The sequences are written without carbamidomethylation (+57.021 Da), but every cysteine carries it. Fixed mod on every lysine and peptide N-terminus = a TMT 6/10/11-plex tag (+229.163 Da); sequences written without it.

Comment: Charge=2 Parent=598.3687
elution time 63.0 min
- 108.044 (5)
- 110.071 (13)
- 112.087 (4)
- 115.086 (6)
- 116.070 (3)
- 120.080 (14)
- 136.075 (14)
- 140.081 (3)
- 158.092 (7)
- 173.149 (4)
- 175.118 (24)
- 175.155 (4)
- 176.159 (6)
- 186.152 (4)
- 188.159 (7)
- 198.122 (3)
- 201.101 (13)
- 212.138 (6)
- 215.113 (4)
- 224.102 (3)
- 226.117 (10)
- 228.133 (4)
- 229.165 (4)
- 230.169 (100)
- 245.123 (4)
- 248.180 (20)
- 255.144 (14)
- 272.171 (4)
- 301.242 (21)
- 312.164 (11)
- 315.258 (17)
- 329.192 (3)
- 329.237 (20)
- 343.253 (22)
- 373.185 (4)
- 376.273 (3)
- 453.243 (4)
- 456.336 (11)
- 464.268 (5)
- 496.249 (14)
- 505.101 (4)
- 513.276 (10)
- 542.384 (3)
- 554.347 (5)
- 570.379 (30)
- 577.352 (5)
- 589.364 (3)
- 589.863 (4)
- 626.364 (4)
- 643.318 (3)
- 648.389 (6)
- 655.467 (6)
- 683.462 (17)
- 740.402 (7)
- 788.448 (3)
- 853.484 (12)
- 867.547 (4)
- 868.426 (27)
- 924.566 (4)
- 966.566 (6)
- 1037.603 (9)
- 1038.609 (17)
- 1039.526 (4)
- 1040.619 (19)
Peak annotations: immonium R-NH3 at 112.09 | y1-NH3 at 158.09 | y1 at 175.12 | whole tag at 230.17 | y2-NH3 at 255.14 | y2 at 272.17 | y3-NH3 at 312.16 | a1 at 315.26 | y3 at 329.19 | b1 at 343.25 | b2 at 456.34 | y5-NH3 at 496.25 | y5 at 513.28 | a3 at 542.38 | b3 at 570.38 | p-H2O++ at 589.36 | p-H2O++ iso1 at 589.86 | y6 at 626.36 | a4 at 655.47 | b4 at 683.46 | y7 at 740.40 | y8 at 853.48 | b6 at 867.55 | b7 at 924.57
Sequence: LLNLPSGPR
Probability correct: 0.99
Modified residues: only the fixed ones
Elemental formula: C51[13C]4H95N14[15N]O14
Calculated monoisotopic mass: 1194.7287 Da
Intensity explained: 51%
Bonds covered: 7 of 8
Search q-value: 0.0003
Organism: Mus musculus
Precursor neutral mass: 1194.723 Da
Order taken from the database: P5-S6

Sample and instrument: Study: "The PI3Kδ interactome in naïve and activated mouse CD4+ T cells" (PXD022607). The sample was prepared from Mus musculus. Recorded for this sample: material: CD4+ T cell blasts; extract: streptavidin affinity purification; mixed: p110δ-AviTag vs control pull-down, unstimulated vs TCR-stimulated. Enzyme: trypsin. The spectra come from Q Exactive Plus, and fragmentation was by HCD.